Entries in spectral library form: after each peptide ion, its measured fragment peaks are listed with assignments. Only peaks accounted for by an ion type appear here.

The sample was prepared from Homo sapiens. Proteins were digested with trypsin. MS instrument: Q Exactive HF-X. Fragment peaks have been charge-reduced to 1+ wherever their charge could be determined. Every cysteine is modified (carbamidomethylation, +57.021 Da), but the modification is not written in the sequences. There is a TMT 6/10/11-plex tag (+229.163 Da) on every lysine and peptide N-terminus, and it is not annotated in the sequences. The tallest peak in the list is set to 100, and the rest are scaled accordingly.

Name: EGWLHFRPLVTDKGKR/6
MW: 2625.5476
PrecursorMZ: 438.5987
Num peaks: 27
110.072 79 immonium H
112.087 5 immonium R-NH3
120.081 17 immonium F
159.092 49 immonium W
175.119 16 y1
230.171 34 tag ion
251.151 7 LH internal
257.140 5 HF-CO internal
285.135 5 HF internal
304.178 3 FR internal
331.219 6 a1
359.214 22 b1
388.239 8 a2
416.235 51 b2
574.320 79 a3
602.316 39 b3
715.399 9 b4
946.659 88 y4
1145.708 4 y6-NH3
1261.802 12 y7
1374.888 5 y8
1471.940 47 y9
1758.072 19 y11-NH3
1775.110 45 y11
1895.142 29 y12-NH3
1912.169 100 y12
2025.255 29 y13
Posterior probability: 0.99